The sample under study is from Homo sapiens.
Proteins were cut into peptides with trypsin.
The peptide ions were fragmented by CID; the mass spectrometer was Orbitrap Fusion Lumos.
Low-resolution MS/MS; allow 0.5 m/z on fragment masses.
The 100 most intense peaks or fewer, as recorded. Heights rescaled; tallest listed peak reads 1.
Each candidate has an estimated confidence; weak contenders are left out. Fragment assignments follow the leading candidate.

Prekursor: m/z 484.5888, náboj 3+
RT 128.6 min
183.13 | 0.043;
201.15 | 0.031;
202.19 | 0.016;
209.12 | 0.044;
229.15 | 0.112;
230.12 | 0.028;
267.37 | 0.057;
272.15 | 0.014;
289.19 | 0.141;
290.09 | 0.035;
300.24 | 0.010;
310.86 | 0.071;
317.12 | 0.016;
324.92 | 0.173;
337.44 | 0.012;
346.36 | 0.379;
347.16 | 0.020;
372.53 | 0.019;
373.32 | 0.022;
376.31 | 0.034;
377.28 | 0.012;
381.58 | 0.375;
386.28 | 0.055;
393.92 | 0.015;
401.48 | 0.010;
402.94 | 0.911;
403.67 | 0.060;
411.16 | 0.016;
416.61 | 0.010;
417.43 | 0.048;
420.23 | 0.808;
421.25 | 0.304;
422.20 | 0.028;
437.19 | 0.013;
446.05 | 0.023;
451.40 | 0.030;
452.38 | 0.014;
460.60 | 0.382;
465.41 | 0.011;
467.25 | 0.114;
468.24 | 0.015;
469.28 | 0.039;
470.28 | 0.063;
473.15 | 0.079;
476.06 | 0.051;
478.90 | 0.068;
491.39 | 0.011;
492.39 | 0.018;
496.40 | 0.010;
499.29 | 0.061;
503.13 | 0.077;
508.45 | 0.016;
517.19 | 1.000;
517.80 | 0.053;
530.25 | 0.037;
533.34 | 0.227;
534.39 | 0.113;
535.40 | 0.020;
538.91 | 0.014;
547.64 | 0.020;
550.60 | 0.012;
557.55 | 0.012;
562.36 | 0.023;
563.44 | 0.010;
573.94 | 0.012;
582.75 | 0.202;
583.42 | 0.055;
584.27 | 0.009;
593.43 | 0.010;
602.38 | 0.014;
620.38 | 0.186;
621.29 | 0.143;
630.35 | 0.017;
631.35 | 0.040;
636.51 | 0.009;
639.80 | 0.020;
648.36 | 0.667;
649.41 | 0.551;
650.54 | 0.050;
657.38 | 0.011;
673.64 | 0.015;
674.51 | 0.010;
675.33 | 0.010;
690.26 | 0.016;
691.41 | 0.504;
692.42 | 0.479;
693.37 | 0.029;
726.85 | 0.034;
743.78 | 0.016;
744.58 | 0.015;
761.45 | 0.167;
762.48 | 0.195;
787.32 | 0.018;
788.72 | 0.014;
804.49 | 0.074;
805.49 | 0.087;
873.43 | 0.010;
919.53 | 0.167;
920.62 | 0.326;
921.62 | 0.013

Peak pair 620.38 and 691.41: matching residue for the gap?
The gap equals 71.03 and corresponds to alanine (A), which has a residue mass of 71.04.

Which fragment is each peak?
289.19	y2
420.23	y3
533.34	y4
648.36	y5
324.92	y5++
761.45	y6
381.58	y6++
620.38	b3
691.41	b4
346.36	b4++
804.49	b5
402.94	b5++
919.53	b6
460.60	b6++
517.19	b7++
582.75	b8++
421.25	y3 13C

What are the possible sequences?
[TMT6plex]-FNEALDIMNR, 99%

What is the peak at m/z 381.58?
The ion y6++ gives the peak at m/z 381.58; it corresponds to the last 6 residues (LDIMNR), charge 2+.